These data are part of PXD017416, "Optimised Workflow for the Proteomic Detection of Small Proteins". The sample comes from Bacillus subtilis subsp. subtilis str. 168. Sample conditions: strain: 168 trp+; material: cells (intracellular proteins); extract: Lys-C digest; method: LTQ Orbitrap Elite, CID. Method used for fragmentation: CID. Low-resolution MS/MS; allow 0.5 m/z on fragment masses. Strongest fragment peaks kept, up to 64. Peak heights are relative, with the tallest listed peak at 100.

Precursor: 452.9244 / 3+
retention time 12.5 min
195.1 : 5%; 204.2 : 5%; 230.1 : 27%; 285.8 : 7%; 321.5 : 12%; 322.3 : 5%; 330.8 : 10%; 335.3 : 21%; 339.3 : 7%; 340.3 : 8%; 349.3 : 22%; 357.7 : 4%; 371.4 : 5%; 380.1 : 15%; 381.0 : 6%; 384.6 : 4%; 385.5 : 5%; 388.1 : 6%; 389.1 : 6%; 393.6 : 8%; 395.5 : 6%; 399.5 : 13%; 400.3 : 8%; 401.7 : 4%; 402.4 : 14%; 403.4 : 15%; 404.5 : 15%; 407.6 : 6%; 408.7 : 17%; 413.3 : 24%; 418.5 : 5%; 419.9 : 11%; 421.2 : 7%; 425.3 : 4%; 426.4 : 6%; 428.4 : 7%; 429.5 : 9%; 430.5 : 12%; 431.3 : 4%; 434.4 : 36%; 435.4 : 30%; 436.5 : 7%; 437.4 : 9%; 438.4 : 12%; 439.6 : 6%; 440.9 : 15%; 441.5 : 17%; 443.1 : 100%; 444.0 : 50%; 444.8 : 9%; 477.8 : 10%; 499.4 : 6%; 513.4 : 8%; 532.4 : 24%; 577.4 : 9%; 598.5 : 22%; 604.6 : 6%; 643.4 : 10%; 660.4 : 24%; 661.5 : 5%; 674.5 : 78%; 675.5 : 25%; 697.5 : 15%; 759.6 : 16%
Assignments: no assignments
Possible identities: none found
Measured neutral mass: 1355.751 Da